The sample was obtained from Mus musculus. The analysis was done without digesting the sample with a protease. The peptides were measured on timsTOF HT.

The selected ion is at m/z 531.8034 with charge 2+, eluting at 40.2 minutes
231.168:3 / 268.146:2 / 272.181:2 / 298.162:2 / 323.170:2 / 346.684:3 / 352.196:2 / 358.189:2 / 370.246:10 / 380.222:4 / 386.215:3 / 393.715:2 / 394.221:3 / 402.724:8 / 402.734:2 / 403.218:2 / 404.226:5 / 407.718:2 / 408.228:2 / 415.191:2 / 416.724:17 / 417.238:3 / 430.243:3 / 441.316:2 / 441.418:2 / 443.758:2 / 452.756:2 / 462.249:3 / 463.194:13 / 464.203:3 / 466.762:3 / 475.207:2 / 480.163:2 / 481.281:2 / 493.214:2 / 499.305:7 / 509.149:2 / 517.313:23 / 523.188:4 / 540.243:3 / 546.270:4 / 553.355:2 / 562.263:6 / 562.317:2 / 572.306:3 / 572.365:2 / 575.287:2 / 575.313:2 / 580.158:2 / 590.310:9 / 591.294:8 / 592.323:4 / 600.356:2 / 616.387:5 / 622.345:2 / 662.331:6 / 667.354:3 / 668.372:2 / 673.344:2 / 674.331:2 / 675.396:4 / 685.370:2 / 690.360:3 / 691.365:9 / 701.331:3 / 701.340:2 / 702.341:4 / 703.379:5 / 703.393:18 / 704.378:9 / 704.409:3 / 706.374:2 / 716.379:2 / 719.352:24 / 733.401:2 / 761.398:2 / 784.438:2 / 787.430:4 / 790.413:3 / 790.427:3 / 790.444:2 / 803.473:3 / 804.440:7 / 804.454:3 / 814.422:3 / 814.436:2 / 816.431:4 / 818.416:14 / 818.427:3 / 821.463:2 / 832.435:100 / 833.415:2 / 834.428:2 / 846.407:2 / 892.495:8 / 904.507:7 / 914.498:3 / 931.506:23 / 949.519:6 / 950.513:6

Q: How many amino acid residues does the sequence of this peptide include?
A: The peptide is 9 residues long.

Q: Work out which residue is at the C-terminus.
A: That is leucine or isoleucine (L/I).

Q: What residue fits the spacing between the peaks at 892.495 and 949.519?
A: The difference is 57.024, which corresponds to glycine (G), residue mass 57.021.

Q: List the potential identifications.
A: IGAKFWEVI
ID confidence: 0.99

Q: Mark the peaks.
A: 231.168: y2, 821.463: y6, 892.495: y7, 949.519: y8, 370.246: b4, 517.313: b5, 703.393: b6, 352.196: b6^2, 832.435: b7, 416.724: b7^2, 931.506: b8, 804.440: y6-NH3, 402.724: y6-NH3^2, 499.305: b5-H2O, 814.422: b7-H2O, 407.718: b7-H2O^2, 675.396: a6, 462.249: KFW internal, 562.263: FWEV internal, 591.294: KFWE internal

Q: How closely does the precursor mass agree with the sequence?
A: m/z (calc) = 531.8028; error = +1.2 ppm.